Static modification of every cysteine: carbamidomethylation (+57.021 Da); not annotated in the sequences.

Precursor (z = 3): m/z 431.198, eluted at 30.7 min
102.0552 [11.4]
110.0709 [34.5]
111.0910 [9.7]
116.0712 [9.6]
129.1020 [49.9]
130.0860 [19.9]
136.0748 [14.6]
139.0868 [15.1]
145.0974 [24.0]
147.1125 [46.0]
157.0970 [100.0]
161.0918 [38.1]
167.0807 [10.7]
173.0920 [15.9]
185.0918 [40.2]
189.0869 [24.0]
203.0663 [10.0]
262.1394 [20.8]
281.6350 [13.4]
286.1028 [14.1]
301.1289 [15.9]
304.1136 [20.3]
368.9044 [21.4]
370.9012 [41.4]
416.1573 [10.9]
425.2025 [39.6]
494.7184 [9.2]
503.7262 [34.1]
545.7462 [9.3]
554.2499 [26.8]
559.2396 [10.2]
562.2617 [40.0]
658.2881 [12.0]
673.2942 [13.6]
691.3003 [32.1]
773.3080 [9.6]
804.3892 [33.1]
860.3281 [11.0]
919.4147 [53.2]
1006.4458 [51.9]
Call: [Acetyl]-AATSDLEHYDK
Match confidence: firm, 99%
Modified residues: acetylation on the N-terminus
Molecular formula: C55H82N14O22
Calculated monoisotopic mass: 1290.5728 Da
Bonds covered: 9 of 10
Protein: Nucleobindin-2 (NUCB2, P80303)
Location: 161-171
Protein's organism: Homo sapiens
Precursor neutral mass: 1290.572 Da
Peak assignments:
| m/z | ion |
|---|---|
| 102.0552 | E immonium |
| 110.0709 | H immonium |
| 129.1020 | y1-18 |
| 130.0860 | y1-17 |
| 136.0748 | Y immonium |
| 145.0974 | internal AT-28 |
| 147.1125 | y1 |
| 157.0970 | a2 |
| 161.0918 | internal TS-28 |
| 167.0807 | b2-18 |
| 173.0920 | internal AT |
| 185.0918 | b2 |
| 189.0869 | internal TS |
| 203.0663 | internal SD |
| 262.1394 | y2 |
| 281.6350 | y4^2 |
| 286.1028 | internal TSD-18 |
| 301.1289 | internal HY |
| 304.1136 | internal TSD |
| 416.1573 | internal HYD |
| 425.2025 | y3 |
| 494.7184 | y8-18^2 |
| 503.7262 | y8^2 |
| 554.2499 | y9^2 |
| 562.2617 | y4 |
| 673.2942 | y5-18 |
| 691.3003 | y5 |
| 804.3892 | y6 |
| 919.4147 | y7 |
| 1006.4458 | y8 |

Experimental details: Sample: Homo sapiens. Digest: trypsin. The peptide ions were fragmented by HCD.